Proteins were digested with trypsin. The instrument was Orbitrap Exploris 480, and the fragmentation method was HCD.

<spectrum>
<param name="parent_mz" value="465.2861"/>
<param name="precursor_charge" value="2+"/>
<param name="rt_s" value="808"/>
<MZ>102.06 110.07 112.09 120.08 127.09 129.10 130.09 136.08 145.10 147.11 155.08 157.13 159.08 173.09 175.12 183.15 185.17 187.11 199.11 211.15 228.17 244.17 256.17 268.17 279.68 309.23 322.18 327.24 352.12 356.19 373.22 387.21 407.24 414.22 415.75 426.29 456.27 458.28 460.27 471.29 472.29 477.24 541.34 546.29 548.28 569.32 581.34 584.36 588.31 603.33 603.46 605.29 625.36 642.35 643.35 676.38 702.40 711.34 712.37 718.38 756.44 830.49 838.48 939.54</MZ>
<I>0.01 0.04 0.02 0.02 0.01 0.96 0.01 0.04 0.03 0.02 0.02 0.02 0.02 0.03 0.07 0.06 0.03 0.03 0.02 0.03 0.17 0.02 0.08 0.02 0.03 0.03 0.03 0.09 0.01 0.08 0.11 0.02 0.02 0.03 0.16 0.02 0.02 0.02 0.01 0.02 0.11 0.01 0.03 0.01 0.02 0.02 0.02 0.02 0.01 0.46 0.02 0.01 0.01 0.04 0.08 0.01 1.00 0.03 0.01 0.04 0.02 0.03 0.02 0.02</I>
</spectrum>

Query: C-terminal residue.
Residue: arginine (R).

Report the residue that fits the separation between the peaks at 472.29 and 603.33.
Gap of 131.04 observed, consistent with residue mass 131.04 for methionine (M).

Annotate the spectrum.
112.09: Imm-R-NH3, 175.12: y1, 199.11: int(PT), 211.15: b2-NH3, 228.17: b2, 309.23: b3-H2O, 327.24: b3, 356.19: y3-NH3, 373.22: y3, 407.24: y7-NH3^2+, 415.75: y7^2+, 458.28: b4, 472.29: y4, 603.33: y5, 702.40: y6, 830.49: y7

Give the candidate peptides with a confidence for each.
VKVMVPTR
ID confidence: 0.99

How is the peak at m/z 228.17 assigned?
The m/z 228.17 peak is b2, meaning the first 2 residues (VK), charge 1+.

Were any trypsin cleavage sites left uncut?
The chain stayed uncut after K2, which makes 1.

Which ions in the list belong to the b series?
b2, b3 and b4.